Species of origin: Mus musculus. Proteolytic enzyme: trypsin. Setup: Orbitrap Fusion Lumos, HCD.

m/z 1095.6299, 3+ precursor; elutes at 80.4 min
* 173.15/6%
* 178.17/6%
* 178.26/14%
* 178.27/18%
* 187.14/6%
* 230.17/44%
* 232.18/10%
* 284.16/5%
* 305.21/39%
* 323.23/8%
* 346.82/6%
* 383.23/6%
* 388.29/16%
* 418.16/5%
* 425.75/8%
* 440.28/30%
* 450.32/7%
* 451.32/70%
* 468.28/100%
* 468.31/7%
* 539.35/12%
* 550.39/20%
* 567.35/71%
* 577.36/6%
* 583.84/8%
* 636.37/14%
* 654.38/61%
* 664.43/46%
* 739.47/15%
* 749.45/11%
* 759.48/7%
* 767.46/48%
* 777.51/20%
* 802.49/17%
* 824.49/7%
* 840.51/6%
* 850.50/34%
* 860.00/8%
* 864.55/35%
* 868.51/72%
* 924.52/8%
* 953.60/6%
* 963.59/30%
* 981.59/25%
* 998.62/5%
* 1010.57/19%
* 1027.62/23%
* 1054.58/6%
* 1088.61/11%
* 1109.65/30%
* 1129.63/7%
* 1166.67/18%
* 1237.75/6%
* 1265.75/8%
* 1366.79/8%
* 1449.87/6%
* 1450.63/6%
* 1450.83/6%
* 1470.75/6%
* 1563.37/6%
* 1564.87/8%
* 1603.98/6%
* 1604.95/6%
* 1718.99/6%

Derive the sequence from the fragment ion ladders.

The precursor m/z of 1095.6299 at charge 3+ translates to a neutral mass of 3283.868 Da.

Beginning at water plus a proton (19.018), read the y ions from the C-terminus:
y1 451.32: +432.30 = K(+304.21)
y2 550.39: +99.07 = V
y3 664.43: +114.04 = N
y4 777.51: +113.08 = L/I
y5 864.55: +87.04 = S
y6 1027.62: +163.07 = Y
y ion 1603.98: +576.36 = an unread stretch
y ion 1718.99: +115.01 = D
How far from the last y ion to MH+? 1565.89 = an unread stretch

b series (read from the N-terminus; start 1.007, a proton):
b1 468.28: +467.27 = Y with the terminal +304.21
b2 567.35: +99.07 = V
b3 654.38: +87.03 = S
b4 767.46: +113.08 = L/I
b5 868.51: +101.05 = T
b6 981.59: +113.08 = L/I
b7 1109.65: +128.06 = Q
b8 1166.67: +57.02 = G
b9 1265.75: +99.08 = V
b10 1366.79: +101.04 = T

Given the precursor mass, the b ion at 1366.79 and the y ion at 1718.99 break bonds that are 200.10 apart: a gap, perhaps L/I + S, or T + V

Result: [TMTpro]-YVSLTLQGVT[200.10]D[576.36]YSLNVK[TMTpro], incomplete where a mass is shown. Read L as L or I.

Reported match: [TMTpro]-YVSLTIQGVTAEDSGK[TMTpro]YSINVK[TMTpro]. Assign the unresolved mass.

Gap 200.10 -> AE (200.080)
Gap 576.36 -> SGK[TMTpro] (576.356)
The peptide's calculated mass is 3283.849 Da.

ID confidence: confident
Fragment annotation:
  305.21 cleaved tag
  440.28 a1
  451.32 y1
  468.28 b1
  539.35 a2
  550.39 y2
  567.35 b2
  577.36 SGK[TMTpro] internal
  636.37 b3-H2O
  654.38 b3
  664.43 y3
  739.47 a4
  749.45 b4-H2O
  767.46 b4
  777.51 y4
  802.49 y9++
  840.51 a5
  850.50 b5-H2O
  860.00 y10++
  864.55 y5
  868.51 b5
  924.52 y11++
  953.60 a6
  963.59 b6-H2O
  981.59 b6
  1010.57 y13++
  1027.62 y6
  1088.61 y15++
  1109.65 b7
  1129.63 b16++
  1166.67 b8
  1237.75 a9
  1265.75 b9
  1366.79 b10
  1603.98 y9
  1718.99 y10